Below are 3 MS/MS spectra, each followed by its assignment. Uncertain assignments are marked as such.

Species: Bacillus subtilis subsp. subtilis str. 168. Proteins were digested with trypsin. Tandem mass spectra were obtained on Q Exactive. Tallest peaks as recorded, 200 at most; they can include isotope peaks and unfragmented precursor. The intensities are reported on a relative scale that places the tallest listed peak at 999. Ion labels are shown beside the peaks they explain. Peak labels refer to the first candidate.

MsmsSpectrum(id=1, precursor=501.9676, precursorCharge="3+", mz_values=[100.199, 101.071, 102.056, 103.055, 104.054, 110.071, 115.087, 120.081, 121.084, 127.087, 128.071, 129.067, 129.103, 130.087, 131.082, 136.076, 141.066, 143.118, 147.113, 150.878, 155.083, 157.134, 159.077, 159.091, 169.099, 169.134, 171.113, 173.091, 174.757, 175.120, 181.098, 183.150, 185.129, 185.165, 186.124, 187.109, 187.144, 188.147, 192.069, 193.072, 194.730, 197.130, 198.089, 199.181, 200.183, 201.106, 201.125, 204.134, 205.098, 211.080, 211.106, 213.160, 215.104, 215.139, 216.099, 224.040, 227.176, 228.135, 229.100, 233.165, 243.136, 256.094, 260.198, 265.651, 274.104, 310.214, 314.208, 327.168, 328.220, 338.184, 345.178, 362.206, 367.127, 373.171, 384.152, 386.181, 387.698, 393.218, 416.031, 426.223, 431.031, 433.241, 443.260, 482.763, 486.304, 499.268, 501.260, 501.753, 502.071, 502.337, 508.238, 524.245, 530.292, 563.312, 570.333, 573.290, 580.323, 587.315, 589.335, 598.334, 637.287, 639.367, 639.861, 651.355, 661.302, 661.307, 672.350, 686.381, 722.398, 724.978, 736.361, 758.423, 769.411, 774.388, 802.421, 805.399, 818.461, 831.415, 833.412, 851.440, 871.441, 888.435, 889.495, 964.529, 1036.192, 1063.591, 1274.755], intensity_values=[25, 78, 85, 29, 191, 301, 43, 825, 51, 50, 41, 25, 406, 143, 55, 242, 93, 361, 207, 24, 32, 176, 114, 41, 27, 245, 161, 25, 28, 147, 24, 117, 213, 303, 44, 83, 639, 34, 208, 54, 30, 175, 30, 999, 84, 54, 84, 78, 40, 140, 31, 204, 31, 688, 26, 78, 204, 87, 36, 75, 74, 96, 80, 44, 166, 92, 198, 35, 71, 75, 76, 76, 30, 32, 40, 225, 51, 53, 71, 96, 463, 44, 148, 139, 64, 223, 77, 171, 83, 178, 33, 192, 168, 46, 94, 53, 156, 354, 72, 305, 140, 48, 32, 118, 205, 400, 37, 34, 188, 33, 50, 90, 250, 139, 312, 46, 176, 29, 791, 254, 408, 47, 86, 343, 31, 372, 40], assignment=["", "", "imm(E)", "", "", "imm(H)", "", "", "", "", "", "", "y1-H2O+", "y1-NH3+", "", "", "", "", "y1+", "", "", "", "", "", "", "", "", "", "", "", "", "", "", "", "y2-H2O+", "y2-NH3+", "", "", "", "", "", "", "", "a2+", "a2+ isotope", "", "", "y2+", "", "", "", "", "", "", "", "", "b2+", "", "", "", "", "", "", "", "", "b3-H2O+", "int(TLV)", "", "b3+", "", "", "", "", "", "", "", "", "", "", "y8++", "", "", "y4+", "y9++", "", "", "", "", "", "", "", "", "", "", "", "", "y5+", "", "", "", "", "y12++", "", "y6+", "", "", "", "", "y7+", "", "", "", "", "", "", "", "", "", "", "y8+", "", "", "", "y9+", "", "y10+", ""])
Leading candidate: LITLVIEAAHKE[Dehydrated]GK
How sure: likely

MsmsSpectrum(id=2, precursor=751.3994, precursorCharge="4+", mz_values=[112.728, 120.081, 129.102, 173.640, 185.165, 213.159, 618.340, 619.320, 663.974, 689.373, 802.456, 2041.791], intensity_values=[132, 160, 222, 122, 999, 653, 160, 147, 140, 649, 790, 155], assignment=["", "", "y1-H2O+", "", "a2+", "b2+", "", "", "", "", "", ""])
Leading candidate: LVIVTC[+71.0371]MDTRLTELLPQAMGLKN[+0.9840]GDAK
How sure: toss-up

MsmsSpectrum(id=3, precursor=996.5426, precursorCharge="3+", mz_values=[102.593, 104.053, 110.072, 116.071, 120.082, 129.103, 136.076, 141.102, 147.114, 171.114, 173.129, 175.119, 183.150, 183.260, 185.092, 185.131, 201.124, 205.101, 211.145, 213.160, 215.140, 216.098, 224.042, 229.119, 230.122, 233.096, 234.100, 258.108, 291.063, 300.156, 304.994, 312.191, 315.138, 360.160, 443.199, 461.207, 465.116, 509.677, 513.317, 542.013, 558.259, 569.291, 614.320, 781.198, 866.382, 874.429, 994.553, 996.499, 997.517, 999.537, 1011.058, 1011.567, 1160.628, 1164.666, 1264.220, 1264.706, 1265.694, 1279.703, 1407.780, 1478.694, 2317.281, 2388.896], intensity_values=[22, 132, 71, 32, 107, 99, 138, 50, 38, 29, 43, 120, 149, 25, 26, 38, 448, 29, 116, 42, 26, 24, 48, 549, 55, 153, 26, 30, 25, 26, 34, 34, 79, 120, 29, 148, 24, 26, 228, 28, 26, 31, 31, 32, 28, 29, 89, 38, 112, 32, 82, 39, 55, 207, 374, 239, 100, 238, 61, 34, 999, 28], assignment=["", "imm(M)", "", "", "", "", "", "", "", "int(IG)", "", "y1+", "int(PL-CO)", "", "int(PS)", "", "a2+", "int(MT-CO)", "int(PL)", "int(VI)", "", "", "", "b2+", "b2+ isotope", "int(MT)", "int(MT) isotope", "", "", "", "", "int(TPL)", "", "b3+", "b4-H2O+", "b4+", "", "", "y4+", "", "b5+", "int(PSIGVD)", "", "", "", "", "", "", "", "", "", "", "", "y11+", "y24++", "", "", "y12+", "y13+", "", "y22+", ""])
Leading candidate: DIMTPLPSIGVDVEIKN[Deamidated]GIGPVIDQPIR
How sure: very likely
Modified residues: deamidation on N17
Formula: C133H223N33O42S